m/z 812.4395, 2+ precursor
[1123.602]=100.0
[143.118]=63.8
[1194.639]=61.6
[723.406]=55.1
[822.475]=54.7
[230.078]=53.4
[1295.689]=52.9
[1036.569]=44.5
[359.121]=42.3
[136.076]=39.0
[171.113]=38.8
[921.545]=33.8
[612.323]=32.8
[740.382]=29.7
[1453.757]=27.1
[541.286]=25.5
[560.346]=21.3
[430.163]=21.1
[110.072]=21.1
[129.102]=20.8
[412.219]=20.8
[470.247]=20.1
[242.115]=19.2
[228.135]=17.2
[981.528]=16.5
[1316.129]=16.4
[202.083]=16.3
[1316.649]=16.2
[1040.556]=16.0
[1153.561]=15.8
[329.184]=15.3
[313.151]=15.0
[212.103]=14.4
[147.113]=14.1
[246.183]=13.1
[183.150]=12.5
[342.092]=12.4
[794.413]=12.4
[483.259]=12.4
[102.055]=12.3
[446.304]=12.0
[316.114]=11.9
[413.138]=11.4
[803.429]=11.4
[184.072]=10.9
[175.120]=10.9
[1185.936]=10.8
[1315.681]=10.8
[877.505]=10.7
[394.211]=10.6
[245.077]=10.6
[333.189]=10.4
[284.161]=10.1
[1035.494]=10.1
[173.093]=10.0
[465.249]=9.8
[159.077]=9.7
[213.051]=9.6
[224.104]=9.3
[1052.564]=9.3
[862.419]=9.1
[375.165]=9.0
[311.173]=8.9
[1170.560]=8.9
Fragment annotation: {"y1-18": 129.10, "imm(Y)": 136.08, "a2": 143.12, "y1": 147.11, "internal GT": 159.08, "b2": 171.11, "internal TA": 173.09, "b3": 228.14, "y2": 246.18, "b4-18": 311.17, "b4": 329.18, "b5-18": 412.22, "b6-18": 483.26, "y5": 560.35, "y6": 723.41, "parent-18^2": 803.43, "y7": 822.48, "y8": 921.55, "y9": 1036.57, "y10": 1123.60, "y11": 1194.64, "y12": 1295.69, "y14": 1453.76}
Matches:
1. AVGTTASDVVYNTVVK [confident, 99%]
Mods: none; Chemical formula: C71H118N18O25; Monoisotopic mass: 1622.8516 Da; Error: +7.9 ppm; Share of listed intensity explained: 54%; Cleavages seen: 12 of 15; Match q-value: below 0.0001; Protein's organism: Methanococcus maripaludis; Observed mass: 1622.864 Da
Probably mixed in: NDEAAPLELRGPNYPNYAMNVGHQGEYAGIAQAAHSAR, 5+, precursor 811.39. Ions: y1 175.12, b2 230.08, y3 333.19, b3 359.12, y4 470.25, y5 541.29, y6 612.32, y7 740.38, y10 981.53, y11 1052.56

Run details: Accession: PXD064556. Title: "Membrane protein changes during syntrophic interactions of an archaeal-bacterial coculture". The study's record names Nitratidesulfovibrio vulgaris str. Hildenborough and Methanococcus maripaludis S2. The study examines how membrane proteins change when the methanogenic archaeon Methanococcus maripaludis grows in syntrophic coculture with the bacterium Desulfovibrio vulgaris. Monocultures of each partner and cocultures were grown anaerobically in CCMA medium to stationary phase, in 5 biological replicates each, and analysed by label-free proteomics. The sample: treatment: monoculture; material: whole cells; medium: CCMA medium, anaerobic, 37 °C; time: stationary phase. Digestion was done with trypsin. Run on Orbitrap Exploris 480, fragmented with HCD.